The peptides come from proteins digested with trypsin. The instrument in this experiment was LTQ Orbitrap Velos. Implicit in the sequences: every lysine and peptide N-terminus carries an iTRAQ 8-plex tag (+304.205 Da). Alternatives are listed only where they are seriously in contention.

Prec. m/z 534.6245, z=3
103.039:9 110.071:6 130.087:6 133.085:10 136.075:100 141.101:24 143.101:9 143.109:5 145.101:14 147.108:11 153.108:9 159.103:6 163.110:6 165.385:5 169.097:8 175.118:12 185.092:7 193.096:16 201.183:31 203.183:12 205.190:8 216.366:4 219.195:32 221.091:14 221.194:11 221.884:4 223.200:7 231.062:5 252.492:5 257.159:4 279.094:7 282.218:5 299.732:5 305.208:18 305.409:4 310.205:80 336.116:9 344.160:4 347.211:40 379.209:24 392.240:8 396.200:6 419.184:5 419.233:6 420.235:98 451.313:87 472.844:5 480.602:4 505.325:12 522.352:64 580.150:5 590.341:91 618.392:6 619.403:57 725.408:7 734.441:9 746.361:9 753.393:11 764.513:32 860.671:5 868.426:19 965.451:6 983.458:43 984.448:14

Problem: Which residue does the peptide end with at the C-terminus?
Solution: Lysine (K)

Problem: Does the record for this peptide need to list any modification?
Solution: No, nothing to report.

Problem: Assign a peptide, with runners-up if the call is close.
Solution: DIGYDDPAK
Confidence in the match: confident
Lower-ranked matches: none close

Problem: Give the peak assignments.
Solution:
451.313 y(1)
522.352 y(2)
619.403 y(3)
310.205 y(3) 2+
734.441 y(4)
420.235 b(1)
590.341 b(3)
753.393 b(4)
868.426 b(5)
983.458 b(6)
965.451 b(6)-H2O
392.240 a(1)
505.325 a(2)
725.408 a(4)
141.101 int PA-CO
169.097 int PA
193.096 int GY-CO
221.091 int GY
279.094 int YD
336.116 int GYD
136.075 Y immonium
305.208 tag ion

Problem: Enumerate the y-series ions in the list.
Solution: y1, y2, y3 and y4.

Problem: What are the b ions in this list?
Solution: b1, b3, b4, b5 and b6.

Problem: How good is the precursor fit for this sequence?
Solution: The m/z calculates to 534.6259, so the error is -2.6 ppm.

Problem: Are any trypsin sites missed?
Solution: The peptide contains none.